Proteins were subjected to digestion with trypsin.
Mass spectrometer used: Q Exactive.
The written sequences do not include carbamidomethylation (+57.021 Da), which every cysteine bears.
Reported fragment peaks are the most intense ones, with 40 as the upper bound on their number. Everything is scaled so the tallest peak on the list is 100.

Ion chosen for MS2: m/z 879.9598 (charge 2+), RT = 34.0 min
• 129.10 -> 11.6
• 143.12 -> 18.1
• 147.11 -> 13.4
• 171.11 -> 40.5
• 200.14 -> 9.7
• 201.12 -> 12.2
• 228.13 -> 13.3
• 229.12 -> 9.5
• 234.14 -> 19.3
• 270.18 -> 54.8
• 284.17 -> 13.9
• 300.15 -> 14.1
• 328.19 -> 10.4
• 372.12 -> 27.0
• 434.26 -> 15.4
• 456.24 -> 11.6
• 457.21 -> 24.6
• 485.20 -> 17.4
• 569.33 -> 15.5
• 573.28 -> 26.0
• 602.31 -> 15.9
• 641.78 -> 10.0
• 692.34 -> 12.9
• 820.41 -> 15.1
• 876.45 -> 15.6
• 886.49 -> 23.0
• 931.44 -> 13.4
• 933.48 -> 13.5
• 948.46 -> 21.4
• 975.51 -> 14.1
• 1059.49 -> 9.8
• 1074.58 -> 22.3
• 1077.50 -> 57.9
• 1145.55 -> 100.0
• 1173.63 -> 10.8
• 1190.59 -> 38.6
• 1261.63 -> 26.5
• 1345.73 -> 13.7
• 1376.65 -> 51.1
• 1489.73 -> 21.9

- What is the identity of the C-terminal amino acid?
  The residue is lysine (K).

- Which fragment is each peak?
  129.10: y1-H2O
143.12: a2
147.11: y1
171.11: b2
201.12: int. TV
229.12: int. LD
234.14: y2
270.18: b3
300.15: int. LDA
328.19: int. VLD
434.26: y4
569.33: b6
692.34: y6
820.41: y7
931.44: y8-NH3
948.46: y8
1059.49: y9-H2O
1077.50: y9
1190.59: y10
1261.63: y11
1376.65: y12
1489.73: y13

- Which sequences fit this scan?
  GIVLDALEQQEETVSK, 99%

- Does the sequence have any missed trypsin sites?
  No site was missed.

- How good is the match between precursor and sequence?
  The computed m/z is 879.9596; the error is therefore +0.2 ppm.